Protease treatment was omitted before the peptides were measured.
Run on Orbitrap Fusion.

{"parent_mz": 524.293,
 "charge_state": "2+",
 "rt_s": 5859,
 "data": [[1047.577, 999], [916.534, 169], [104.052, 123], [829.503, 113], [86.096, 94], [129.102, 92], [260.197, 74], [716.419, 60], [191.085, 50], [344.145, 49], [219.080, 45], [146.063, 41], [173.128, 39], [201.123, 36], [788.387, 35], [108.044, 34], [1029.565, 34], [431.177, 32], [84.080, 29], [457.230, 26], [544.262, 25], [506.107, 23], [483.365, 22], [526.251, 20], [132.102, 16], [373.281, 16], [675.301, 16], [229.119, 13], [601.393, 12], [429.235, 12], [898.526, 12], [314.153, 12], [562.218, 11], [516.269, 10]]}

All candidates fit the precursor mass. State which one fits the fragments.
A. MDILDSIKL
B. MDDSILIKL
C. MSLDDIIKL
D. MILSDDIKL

C fits best.

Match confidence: 99%
Fragment ions: 1047.577: parent+; 916.534: y8+; 104.052: M immonium; 829.503: y7+; 86.096: L/I immonium; 260.197: y2+; 716.419: y6+; 191.085: a2+; 344.145: internal LDD; 219.080: b2+; 788.387: b7+; 431.177: internal SLDD; 84.080: K-NH3 immonium; 457.230: internal LDDI; 132.102: y1+; 373.281: y3+; 675.301: b6+; 601.393: y5+; 898.526: y8-H2O+; 314.153: b3-H2O+; 562.218: b5+